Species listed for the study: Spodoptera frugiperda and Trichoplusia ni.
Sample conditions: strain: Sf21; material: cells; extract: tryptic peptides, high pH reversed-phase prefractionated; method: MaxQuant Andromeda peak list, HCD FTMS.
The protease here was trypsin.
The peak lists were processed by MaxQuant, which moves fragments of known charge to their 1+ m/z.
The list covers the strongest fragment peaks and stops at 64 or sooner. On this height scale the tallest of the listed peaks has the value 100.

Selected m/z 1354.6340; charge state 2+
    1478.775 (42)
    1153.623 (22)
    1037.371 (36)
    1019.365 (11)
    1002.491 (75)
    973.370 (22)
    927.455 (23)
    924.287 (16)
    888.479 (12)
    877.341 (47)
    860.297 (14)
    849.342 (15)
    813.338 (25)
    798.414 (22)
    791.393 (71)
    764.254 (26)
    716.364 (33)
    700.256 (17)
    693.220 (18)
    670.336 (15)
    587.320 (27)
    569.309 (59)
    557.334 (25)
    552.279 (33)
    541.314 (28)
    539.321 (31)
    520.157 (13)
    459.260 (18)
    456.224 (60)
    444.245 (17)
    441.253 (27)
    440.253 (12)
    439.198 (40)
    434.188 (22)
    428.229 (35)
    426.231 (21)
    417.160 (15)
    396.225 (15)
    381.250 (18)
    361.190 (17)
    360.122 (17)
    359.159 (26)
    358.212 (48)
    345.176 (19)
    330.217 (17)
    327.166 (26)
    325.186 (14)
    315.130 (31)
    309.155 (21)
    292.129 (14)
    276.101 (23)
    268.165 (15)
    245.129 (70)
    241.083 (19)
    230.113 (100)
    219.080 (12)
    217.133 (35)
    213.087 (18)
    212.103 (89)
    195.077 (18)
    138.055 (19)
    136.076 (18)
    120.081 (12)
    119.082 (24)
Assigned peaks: 120.081 is F immonium, 309.155 is internal PNP, 315.130 is y3-H2O, 325.186 is internal IPN, 327.166 is b4-H2O, 345.176 is b4, 358.212 is internal PFI, 360.122 is internal PM[Oxidation]D, 396.225 is internal AIPN, 417.160 is y4-NH3, 426.231 is b5-H2O, 434.188 is y4, 444.245 is b5, 456.224 is internal PNPF, 459.260 is internal PFIT, 539.321 is b6-H2O, 557.334 is b6, 569.309 is internal PNPFI, 587.320 is internal PFITQ, 693.220 is internal PM[Oxidation]DGM[Oxidation]E, 716.364 is internal PFITQE, 791.393 is y7, 1002.491 is y9
Leading candidate: GTSVVLIC[Carbamidomethyl]PM[Oxidation]DGM[Oxidation]EAIPNPFITQEG
Probability: 90%
Elemental formula: C116H186N28O40S3
Theoretical neutral mass: 2707.2543 Da
Error: -0.3 ppm
Matched intensity: 39%
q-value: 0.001
Protein's organism: Spodoptera frugiperda
Residues the ladder does not order: G1-V4, I7-I16, P17-N18, P19-I21, T22-G25